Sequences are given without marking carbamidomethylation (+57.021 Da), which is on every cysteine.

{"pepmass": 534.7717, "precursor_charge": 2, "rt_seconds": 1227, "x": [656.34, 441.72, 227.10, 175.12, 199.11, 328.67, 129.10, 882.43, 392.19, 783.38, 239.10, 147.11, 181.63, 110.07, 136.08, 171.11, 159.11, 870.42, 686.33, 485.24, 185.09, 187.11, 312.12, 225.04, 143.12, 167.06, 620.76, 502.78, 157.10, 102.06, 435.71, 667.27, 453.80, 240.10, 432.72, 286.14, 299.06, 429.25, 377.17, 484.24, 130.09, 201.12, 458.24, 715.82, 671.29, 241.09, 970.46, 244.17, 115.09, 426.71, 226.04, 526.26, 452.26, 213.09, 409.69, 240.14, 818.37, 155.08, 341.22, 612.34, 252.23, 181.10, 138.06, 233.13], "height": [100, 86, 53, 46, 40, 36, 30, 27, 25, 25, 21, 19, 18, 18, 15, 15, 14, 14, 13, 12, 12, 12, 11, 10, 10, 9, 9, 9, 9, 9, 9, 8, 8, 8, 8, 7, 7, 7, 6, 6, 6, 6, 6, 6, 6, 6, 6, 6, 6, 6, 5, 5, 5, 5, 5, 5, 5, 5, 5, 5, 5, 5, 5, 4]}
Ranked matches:
1. VSPEPTGPER (95%)
PTMs: none
Elemental formula: C45H73N13O17
Share of listed intensity explained: 39%
Cleavages seen: 5 of 9
Neutral mass: 1067.529 Da
Order taken from the database: P3-E4, P5-T6, G7-E9
Ion assignments: {"656.34": "y6", "441.72": "y8^2", "175.12": "y1", "328.67": "y6^2", "882.43": "y8", "159.11": "a2", "485.24": "y9^2", "187.11": "b2", "102.06": "imm(E)", "432.72": "y8-H2O^2", "458.24": "y4", "526.26": "precursor-NH3^2"}

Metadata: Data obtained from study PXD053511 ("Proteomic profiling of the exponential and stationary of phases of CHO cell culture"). Taxon: Cricetulus griseus. Experimental condition: strain: CHO-K1GS (non-antibody producing); material: cell pellet; medium: CD FortiCHO with 4 mM L-glutamine; treatment: cycloheximide before harvest; dose: 100 µg/ml for 5 min; time: 96 h (exponential phase). Proteolysis was carried out with trypsin. Instrument and fragmentation method: Orbitrap Eclipse, HCD.